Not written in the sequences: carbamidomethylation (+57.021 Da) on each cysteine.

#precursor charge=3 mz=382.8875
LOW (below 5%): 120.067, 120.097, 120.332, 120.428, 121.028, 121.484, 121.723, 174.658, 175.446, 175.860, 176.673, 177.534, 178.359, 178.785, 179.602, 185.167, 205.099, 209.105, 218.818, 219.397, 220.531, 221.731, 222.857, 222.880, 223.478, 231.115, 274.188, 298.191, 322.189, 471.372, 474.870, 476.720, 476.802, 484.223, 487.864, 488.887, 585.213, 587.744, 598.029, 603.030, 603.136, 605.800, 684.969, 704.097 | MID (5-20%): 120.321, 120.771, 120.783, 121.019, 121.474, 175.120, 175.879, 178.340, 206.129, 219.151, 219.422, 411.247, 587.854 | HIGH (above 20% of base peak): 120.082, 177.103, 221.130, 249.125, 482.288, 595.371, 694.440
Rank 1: GFTFVIAHVR
Certainty: confident, 99%
Modified residues: none | Formula: C55H83N15O12 | Calculated monoisotopic mass: 1145.6346 Da | Bonds covered: 7 of 9 | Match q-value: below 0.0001 | Order not fixed by the main ion series: G1-F2, T3-F4
Peaks accounted for: F immonium (120.08) | y1+ (175.12) | a2+ (177.10) | b2+ (205.10) | y3++ (206.13) | int AH (209.11) | int FT-CO (221.13) | int FT-H2O (231.12) | int FT (249.13) | y2+ (274.19) | y5++ (298.19) | int IAH (322.19) | y3+ (411.25) | y4+ (482.29) | y5+ (595.37) | y6+ (694.44)

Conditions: The sample material stems from Arabidopsis thaliana. Conditions of this sample: strain: Col-0; genotype: wild type; material: seedlings (cotyledons); treatment: lincomycin; time: 6 days after sowing; extract: soluble protein fraction. Digestion of the proteins employed trypsin. The peptides were measured on Q Exactive.